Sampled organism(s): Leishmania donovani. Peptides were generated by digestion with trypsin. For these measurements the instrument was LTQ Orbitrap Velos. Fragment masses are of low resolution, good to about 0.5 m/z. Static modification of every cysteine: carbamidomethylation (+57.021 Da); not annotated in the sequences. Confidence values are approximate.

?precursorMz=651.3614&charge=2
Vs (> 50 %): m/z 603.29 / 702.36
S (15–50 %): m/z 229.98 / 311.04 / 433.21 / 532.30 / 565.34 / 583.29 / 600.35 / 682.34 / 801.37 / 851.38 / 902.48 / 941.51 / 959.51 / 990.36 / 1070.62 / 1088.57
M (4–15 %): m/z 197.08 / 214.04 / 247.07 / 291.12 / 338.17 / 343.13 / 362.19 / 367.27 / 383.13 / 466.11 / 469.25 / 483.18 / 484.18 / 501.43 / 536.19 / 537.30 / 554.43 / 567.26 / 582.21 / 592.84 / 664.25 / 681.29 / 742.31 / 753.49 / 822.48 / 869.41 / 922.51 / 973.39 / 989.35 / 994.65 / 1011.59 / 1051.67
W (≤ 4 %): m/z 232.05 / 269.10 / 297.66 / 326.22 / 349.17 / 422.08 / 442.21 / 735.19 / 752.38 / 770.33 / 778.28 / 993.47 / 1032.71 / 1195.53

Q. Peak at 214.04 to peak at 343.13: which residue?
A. A gap of 129.09 fits glutamate (E), residue mass 129.04.

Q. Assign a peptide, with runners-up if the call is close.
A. VNEGTVVAVAAGSK (near certain)

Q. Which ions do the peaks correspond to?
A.
- b2-17, 197.08
- b2, 214.04
- y3, 291.12
- b3-17, 326.22
- b3, 343.13
- y4, 362.19
- b4-17, 383.13
- y5, 433.21
- b5-18, 483.18
- b5-17, 484.18
- y6, 532.30
- b6-18, 582.21
- b6-17, 583.29
- b6, 600.35
- y7, 603.29
- b7-18, 681.29
- b7-17, 682.34
- y8, 702.36
- b8-18, 752.38
- b8, 770.33
- y9, 801.37
- b9-18, 851.38
- b9, 869.41
- y10, 902.48
- b10-18, 922.51
- y11-18, 941.51
- y11, 959.51
- b11-18, 993.47
- b11, 1011.59
- y12-18, 1070.62
- y12, 1088.57